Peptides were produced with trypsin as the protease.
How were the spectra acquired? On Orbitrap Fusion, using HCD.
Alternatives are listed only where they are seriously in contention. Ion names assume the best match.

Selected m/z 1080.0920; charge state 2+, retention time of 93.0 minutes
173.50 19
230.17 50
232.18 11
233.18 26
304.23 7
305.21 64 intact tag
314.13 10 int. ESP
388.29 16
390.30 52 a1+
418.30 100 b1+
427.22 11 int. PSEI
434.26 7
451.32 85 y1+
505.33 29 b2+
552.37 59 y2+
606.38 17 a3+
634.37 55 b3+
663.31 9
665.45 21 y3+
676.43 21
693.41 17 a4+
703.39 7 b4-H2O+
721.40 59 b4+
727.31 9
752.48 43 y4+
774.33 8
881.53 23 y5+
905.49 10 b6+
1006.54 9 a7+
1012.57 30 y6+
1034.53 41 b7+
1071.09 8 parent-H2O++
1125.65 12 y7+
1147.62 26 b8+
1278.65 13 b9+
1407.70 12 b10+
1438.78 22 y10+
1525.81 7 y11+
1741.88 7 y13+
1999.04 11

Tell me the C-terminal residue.
Residue: lysine (K).

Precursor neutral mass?
2158.169 Da, i.e. (m/z − 1.00728) × 2.

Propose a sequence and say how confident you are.
[TMTpro]-ISESPSEIMESLTK[TMTpro]
Confidence in the match: 0.99

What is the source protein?
E3 ubiquitin-protein ligase HUWE1 (Huwe1, P51593), residues 232 to 245.

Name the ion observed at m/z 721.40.
Assignment for m/z 721.40: b4+, i.e. the first 4 residues (ISES), charge 1+.

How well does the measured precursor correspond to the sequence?
That is an error of +0.3 ppm, since the calculated m/z is 1080.0917.